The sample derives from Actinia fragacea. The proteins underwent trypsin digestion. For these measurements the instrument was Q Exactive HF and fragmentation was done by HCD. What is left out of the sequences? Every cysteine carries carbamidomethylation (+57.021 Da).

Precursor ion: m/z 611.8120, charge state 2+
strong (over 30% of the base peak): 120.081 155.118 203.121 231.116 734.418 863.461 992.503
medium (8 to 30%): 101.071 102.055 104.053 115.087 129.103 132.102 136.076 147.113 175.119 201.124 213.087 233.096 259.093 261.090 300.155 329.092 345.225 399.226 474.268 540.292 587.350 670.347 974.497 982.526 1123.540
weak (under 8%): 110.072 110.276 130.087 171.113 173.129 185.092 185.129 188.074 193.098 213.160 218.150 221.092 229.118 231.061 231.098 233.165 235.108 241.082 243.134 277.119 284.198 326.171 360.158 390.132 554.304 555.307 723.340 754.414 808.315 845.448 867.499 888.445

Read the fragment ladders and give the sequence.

The 2+ precursor ion, m/z 611.8120, has neutral mass 1221.609 Da.

y-ion ladder, read starting at the C-terminus, from H2O plus a proton (19.018):
y1 175.119: +156.101 = R
y3 345.225: +170.106 = a gap (could be A + V, or G + L/I, in either order)
y4 474.268: +129.043 = E
y5 587.350: +113.082 = L/I
y6 734.418: +147.068 = F
y7 863.461: +129.043 = E
y8 992.503: +129.042 = E
y9 1123.540: +131.037 = M
Going from the last y ion to the whole peptide (MH+): 99.08 = V

The b ladder begins at 1.007 (a proton) and is read from the N-terminus:
b2 231.116: +230.109 = a gap (could be E + T, or M + V, in either order)
b3 360.158: +129.042 = E

What the steps support is VMEEFLE[170.106 Da]R; they leave the rest open. L is written for L/I.

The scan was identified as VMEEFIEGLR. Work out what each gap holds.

170.106 = GL (calculated 170.106)
The peptide's calculated mass is 1221.606 Da.

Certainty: confident, 99%
Fragment matches: 992.503 [y(8)], 203.121 [a(2)], 863.461 [y(7)], 734.418 [y(6)], 120.081 [F immonium], 231.116 [b(2)], 345.225 [y(3)], 587.350 [y(5)], 474.268 [y(4)], 1123.540 [y(9)], 175.119 [y(1)], 104.053 [M immonium], 261.090 [int. ME], 974.497 [y(8)-H2O], 300.155 [int. IEG], 102.055 [E immonium], 259.093 [int. EE], 233.096 [int. ME-CO], 360.158 [b(3)], 390.132 [int. MEE], 243.134 [int. IE], 241.082 [int. EE-H2O], 171.113 [int. GL], 845.448 [y(7)-H2O], 231.098 [int. EE-CO], 277.119 [int. EF]